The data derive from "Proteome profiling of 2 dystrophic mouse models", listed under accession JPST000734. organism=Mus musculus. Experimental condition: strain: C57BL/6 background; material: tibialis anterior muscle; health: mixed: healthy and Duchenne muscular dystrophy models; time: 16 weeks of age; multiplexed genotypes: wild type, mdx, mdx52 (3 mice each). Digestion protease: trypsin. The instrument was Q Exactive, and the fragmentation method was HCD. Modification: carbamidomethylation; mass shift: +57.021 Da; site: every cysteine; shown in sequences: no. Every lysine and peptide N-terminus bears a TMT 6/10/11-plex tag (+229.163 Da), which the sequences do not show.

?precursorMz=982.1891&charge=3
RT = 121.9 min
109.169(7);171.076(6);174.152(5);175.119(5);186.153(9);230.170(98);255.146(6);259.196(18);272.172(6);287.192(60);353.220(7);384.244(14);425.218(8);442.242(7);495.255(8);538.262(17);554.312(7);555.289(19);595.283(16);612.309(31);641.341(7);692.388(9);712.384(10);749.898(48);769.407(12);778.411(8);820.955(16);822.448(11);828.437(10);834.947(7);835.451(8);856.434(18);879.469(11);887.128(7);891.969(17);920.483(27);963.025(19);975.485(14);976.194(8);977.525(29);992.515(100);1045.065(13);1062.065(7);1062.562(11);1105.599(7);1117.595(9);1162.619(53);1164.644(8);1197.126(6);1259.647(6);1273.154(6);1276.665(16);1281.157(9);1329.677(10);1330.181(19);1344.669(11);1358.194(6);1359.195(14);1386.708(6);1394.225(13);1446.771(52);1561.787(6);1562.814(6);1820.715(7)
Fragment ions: 175.119 y1, 272.172 y2, 442.242 y4, 555.289 y5, 612.309 y6, 822.448 y8, 879.469 y9, 992.515 y10, 1105.599 y11, 1162.619 y12, 1276.665 y13, 1446.771 y15, 1561.787 y16, 1045.065 y19²⁺, 1281.157 y25²⁺, 1329.677 y26²⁺, 287.192 b1, 384.244 b2, 554.312 b4, 641.341 b5, 712.384 b6, 769.407 b7, 856.434 b8, 692.388 b11²⁺, 749.898 b12²⁺, 778.411 b13²⁺, 834.947 b14²⁺, 891.969 b15²⁺, 920.483 b16²⁺, 1062.065 b19²⁺, 255.146 y2-NH3, 425.218 y4-NH3, 538.262 y5-NH3, 595.283 y6-NH3, 975.485 y10-NH3, 1259.647 y13-NH3, 259.196 a1, 828.437 a8, 976.194 prec-H2O³⁺, 171.076 int(P(ox)G), 230.170 whole tag, 835.451 b14²⁺ 13C, 1062.562 b19²⁺ 13C, 1330.181 y26²⁺ 13C, 1562.814 y16 13C
Call: GPP(ox)GSAGSP(ox)GKDGLNGLP(ox)GPIGP(ox)P(ox)GPR
Reliability: fair, 75%
Other possibilities: n/a